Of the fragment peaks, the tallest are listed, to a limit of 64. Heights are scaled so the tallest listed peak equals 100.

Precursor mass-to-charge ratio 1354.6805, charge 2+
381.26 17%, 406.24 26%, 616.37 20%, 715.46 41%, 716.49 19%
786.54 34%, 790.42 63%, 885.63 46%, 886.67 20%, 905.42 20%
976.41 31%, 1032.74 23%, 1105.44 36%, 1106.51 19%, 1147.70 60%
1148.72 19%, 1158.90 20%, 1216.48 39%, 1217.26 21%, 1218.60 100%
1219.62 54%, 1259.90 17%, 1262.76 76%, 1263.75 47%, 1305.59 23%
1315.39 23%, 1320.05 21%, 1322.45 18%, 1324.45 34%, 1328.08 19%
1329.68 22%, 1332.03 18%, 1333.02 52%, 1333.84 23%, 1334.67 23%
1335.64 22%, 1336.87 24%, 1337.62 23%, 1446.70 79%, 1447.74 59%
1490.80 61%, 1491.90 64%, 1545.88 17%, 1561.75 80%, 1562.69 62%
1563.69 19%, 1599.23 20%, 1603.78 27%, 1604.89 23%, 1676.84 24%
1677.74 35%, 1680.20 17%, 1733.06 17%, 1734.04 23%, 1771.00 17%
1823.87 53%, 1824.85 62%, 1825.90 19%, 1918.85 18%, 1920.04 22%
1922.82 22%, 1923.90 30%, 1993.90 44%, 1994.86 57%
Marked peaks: 790.42: y6; 905.42: y7 +D; 976.41: y8 +A; 1105.44: y9 +E; 1218.60: y10 +I; 1446.70: y12 +LD; 1561.75: y13 +D; 1676.84: y14 +D; 1823.87: y15 +F; 1922.82: y16 +V; 1993.90: y17 +A; 406.24: b1 +[TMTpro]-T; 616.37: b3 +PL; 715.46: b4 +V; 786.54: b5 +A; 885.63: b6 +V; 1032.74: b7 +F; 1147.70: b8 +D; 1262.76: b9 +D; 1490.80: b11 +LD; 1603.78: b12 +I; 1733.06: b13 +E; 716.49: b4+i; 886.67: b6+i; 1106.51: y9+i; 1148.72: b8+i; 1219.62: y10+i; 1263.75: b9+i; 1447.74: y12+i; 1491.90: b11+i; 1562.69: y13+i; 1604.89: b12+i; 1734.04: b13+i; 1824.85: y15+i; 1923.90: y16+i; 1994.86: y17+i
Candidates, best first: {"[TMTpro]-TPLVAVFDDLDIEADEEDELR": 0.99}
Taxon: Homo sapiens
Observed mass: 2707.346 Da

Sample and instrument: Sample species: Homo sapiens. Biotin labeling (500 µM, 1 h), streptavidin pulldown, on-bead trypsin digestion, TMT10plex labeling, high-pH reversed-phase fractionation into 8 fractions; nano-LC C18 on Orbitrap Fusion with multinotch SPS-MS3; Proteome Discoverer 2.4. The proteins had been digested by trypsin. Acquisition: CID on Orbitrap Fusion. Expect fragment mass errors of up to 0.5 m/z.